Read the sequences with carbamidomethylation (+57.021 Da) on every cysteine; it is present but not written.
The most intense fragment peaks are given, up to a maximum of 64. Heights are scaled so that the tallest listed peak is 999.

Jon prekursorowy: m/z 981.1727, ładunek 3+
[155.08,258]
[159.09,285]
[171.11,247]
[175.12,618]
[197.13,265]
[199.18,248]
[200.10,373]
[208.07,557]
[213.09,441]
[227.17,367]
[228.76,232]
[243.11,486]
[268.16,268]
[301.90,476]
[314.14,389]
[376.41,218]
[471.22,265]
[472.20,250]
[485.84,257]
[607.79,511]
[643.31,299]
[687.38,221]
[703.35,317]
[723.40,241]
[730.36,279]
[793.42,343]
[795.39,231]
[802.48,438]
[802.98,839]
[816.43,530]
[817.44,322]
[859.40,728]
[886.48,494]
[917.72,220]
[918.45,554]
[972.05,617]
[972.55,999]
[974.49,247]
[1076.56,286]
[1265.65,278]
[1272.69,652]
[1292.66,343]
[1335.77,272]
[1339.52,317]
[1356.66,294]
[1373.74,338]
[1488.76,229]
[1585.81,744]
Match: RM(ox)PTLDEINQAAPDTPVFILHLYDR, 0.90
Mods: oxidation on M2 | Theoretical neutral mass: 2940.4804 Da | Precursor error: +5.4 ppm | Intensity explained: 40% | Order taken from the database: R1-D6, I8-Q10, P16-I19, H21-D24
What each peak is:
175.12	y1
243.11	b4-NH3++
472.20	DEIN internal
607.79	b10++
643.31	b11++
687.38	y11++
703.35	y5
730.36	b6
793.42	y13++
795.39	b7-CH4SO
816.43	y6
859.40	b7
1272.69	y10
1292.66	b12-CH4SO
1356.66	b12
1373.74	y11
1488.76	y12
1585.81	y13

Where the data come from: Digestion enzyme: trypsin. MS instrument: Q Exactive | fragmentation: HCD.